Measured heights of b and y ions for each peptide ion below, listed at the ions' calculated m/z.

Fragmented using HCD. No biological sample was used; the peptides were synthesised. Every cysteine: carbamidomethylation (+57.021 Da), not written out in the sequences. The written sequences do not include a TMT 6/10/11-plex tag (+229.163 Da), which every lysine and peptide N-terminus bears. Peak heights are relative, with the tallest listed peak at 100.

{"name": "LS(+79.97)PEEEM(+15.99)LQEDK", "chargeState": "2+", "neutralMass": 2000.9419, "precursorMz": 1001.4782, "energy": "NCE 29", "ions": [[343.254, 33, "b1+"], [376.276, 100, "y1+"], [491.303, 23, "y2+"], [510.253, 41, "b2+"], [620.345, 15, "y3+"], [736.348, 9, "b4+"], [746.856, 2, "y10++"], [748.404, 15, "y4+"], [861.488, 10, "y5+"], [865.391, 10, "b5+"], [994.433, 10, "b6+"], [1008.523, 6, "y6+"], [1137.566, 6, "y7+"], [1141.469, 2, "b7+"], [1254.553, 2, "b8+"], [1266.609, 6, "y8+"], [1492.704, 30, "y10+"], [1626.681, 4, "b11+"]]}

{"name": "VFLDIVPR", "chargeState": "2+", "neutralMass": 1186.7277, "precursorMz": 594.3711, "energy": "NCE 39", "ions": [[175.119, 14, "y1+"], [272.172, 29, "y2+"], [329.239, 28, "b1+"], [371.240, 6, "y3+"], [476.307, 15, "b2+"], [484.324, 96, "y4+"], [589.391, 9, "b3+"], [599.351, 6, "y5+"], [704.418, 100, "b4+"], [712.435, 7, "y6+"], [817.502, 33, "b5+"], [859.504, 23, "y7+"], [916.570, 17, "b6+"], [1013.623, 2, "b7+"]]}

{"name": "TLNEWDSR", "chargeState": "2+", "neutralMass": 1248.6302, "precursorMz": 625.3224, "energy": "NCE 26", "ions": [[175.119, 5, "y1+"], [262.151, 100, "y2+"], [331.218, 3, "b1+"], [444.302, 3, "b2+"], [558.345, 3, "b3+"], [563.257, 8, "y4+"], [687.387, 13, "b4+"], [692.300, 1, "y5+"], [806.343, 3, "y6+"], [873.467, 4, "b5+"], [919.427, 3, "y7+"], [988.494, 95, "b6+"], [1075.526, 4, "b7+"]]}

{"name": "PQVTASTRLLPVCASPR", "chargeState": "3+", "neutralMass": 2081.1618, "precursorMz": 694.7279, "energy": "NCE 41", "ions": [[175.119, 54, "y1+"], [272.172, 33, "y2+"], [359.204, 20, "y3+"], [393.700, 10, "y7++"], [430.241, 14, "y4+"], [455.282, 29, "b2+"], [535.811, 12, "b8++"], [554.350, 21, "b3+"], [590.271, 23, "y5+"], [592.353, 16, "b9++"], [648.896, 32, "b10++"], [655.398, 21, "b4+"], [678.874, 6, "y12++"], [689.340, 11, "y6+"], [697.422, 9, "b11++"], [726.435, 34, "b5+"], [746.956, 29, "b12++"], [764.917, 14, "y14++"], [786.393, 100, "y7+"], [813.467, 19, "b6+"], [814.451, 14, "y15++"], [826.971, 17, "b13++"], [899.477, 26, "y8+"], [906.006, 14, "b15++"], [954.532, 16, "b16++"], [1012.561, 23, "y9+"]]}

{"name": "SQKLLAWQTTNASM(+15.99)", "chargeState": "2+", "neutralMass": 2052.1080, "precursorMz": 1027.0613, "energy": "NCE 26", "ions": [[166.053, 8, "y1+"], [253.085, 28, "y2+"], [324.122, 14, "y3+"], [438.165, 19, "y4+"], [539.213, 16, "y5+"], [640.261, 18, "y6+"], [643.405, 4, "b7++"], [707.435, 35, "b8++"], [757.958, 26, "b9++"], [768.319, 14, "y7+"], [802.519, 10, "b3+"], [808.482, 26, "b10++"], [865.504, 67, "b11++"], [901.022, 100, "b12++"], [915.603, 15, "b4+"], [944.538, 71, "b13++"], [954.399, 15, "y8+"], [1028.687, 17, "b5+"], [1099.724, 32, "b6+"], [1285.803, 18, "b7+"], [1413.862, 14, "b8+"]]}

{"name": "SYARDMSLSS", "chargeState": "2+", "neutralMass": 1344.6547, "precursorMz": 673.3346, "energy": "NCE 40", "ions": [[106.050, 16, "y1+"], [193.082, 39, "y2+"], [317.202, 33, "b1+"], [411.719, 100, "b5++"], [477.239, 12, "b6++"], [480.266, 33, "b2+"], [520.755, 37, "b7++"], [551.303, 48, "b3+"], [577.297, 19, "b8++"], [620.813, 25, "b9++"], [795.367, 7, "y7+"], [822.431, 7, "b5+"], [866.404, 6, "y8+"], [1029.467, 16, "y9+"], [1040.503, 12, "b7+"]]}

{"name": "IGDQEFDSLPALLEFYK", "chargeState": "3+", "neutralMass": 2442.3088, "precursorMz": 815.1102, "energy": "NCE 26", "ions": [[343.254, 2, "b1+"], [376.276, 50, "y1+"], [464.771, 1, "y5++"], [515.303, 4, "b3+"], [521.313, 2, "y6++"], [539.339, 72, "y2+"], [605.358, 47, "y8++"], [643.361, 5, "b4+"], [661.900, 1, "y9++"], [686.407, 78, "y3+"], [772.404, 23, "b5+"], [919.472, 6, "b6+"], [928.534, 42, "y5+"], [1034.499, 10, "b7+"], [1041.618, 8, "y6+"], [1112.655, 4, "y7+"], [1121.531, 24, "b8+"], [1209.708, 47, "y8+"], [1234.615, 100, "b9+"], [1402.705, 12, "b11+"], [1515.789, 6, "b12+"]]}

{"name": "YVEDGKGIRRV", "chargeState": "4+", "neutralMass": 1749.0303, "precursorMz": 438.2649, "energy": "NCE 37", "ions": [[274.187, 4, "y2+"], [300.701, 1, "y5++"], [338.896, 100, "y7+++"], [377.238, 15, "y8+++"], [393.234, 44, "b1+"], [420.252, 6, "y9+++"], [430.288, 5, "y3+"], [453.275, 6, "y10+++"], [492.302, 30, "b2+"], [492.957, 5, "b9+++"], [507.840, 8, "y7++"], [565.354, 2, "y8++"], [575.829, 2, "b6++"], [604.340, 4, "b7++"], [621.345, 29, "b3+"], [629.875, 5, "y9++"], [679.409, 4, "y10++"], [736.371, 32, "b4+"]]}

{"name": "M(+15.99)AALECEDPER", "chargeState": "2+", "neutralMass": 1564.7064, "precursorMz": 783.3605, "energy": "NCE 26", "ions": [[175.119, 9, "y1+"], [377.206, 4, "b1+"], [401.214, 100, "y3+"], [448.243, 2, "b2+"], [516.241, 6, "y4+"], [519.280, 3, "b3+"], [632.364, 3, "b4+"], [761.406, 5, "b5+"], [805.315, 5, "y6+"], [934.357, 2, "y7+"], [1047.441, 2, "y8+"], [1050.480, 5, "b7+"], [1118.478, 2, "y9+"], [1165.507, 50, "b8+"], [1189.515, 6, "y10+"], [1391.602, 3, "b10+"]]}

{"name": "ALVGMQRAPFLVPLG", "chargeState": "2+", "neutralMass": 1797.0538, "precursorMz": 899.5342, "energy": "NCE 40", "ions": [[189.123, 18, "y2+"], [286.176, 69, "y3+"], [301.207, 100, "b1+"], [414.291, 75, "b2+"], [493.294, 36, "b7++"], [513.360, 40, "b3+"], [528.813, 22, "b8++"], [570.381, 48, "b4+"], [650.873, 76, "b10++"], [701.422, 32, "b5+"], [707.416, 79, "b11++"], [756.950, 19, "b12++"], [829.480, 18, "b6+"], [969.588, 9, "y9+"], [985.581, 15, "b7+"], [1228.687, 8, "y11+"], [1285.708, 21, "y12+"], [1300.740, 11, "b10+"], [1413.824, 9, "b11+"], [1512.892, 9, "b12+"]]}

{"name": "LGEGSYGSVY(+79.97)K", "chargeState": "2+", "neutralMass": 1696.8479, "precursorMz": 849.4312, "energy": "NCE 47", "ions": [[343.254, 67, "b1+"], [376.276, 100, "y1+"], [400.276, 40, "b2+"], [529.318, 46, "b3+"], [586.340, 37, "b4+"], [619.305, 23, "y2+"], [673.372, 40, "b5+"], [836.435, 14, "b6+"], [862.427, 8, "y5+"], [893.457, 17, "b7+"], [980.489, 26, "b8+"], [1079.557, 8, "b9+"]]}